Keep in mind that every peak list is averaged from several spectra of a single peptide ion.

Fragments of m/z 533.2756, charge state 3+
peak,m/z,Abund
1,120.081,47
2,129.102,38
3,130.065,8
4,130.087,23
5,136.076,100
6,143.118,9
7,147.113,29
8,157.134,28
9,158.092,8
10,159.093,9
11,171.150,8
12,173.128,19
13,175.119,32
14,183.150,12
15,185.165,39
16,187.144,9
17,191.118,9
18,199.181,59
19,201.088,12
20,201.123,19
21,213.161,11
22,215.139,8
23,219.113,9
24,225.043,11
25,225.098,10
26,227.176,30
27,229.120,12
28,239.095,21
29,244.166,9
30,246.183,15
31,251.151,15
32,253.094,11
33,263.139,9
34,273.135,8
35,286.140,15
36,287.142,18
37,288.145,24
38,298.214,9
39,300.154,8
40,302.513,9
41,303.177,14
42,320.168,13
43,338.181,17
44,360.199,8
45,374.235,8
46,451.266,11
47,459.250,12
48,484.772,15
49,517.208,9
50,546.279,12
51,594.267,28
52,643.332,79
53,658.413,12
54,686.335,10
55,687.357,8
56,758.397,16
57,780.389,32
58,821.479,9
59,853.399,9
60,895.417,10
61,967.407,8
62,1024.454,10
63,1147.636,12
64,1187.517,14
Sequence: LLAIYEDHPWANR (secure)
Calculated mass: 1596.8049 Da; Explained intensity: 38%; Bond coverage: 10 of 12; Order not fixed by the main ion series: A11-N12
Fragment ions:
ion	m/z
Y immonium	136.076
y1-NH3	158.092
W immonium	159.093
y1	175.119
a2	199.181
b2	227.176
b3	298.214
y3	360.199
y4	546.279
y9²⁺	594.267
y5	643.332
y6	780.389
y7	895.417
y8	1024.454
y9	1187.517

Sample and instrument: Organism of origin: Escherichia coli. Fragmented using HCD.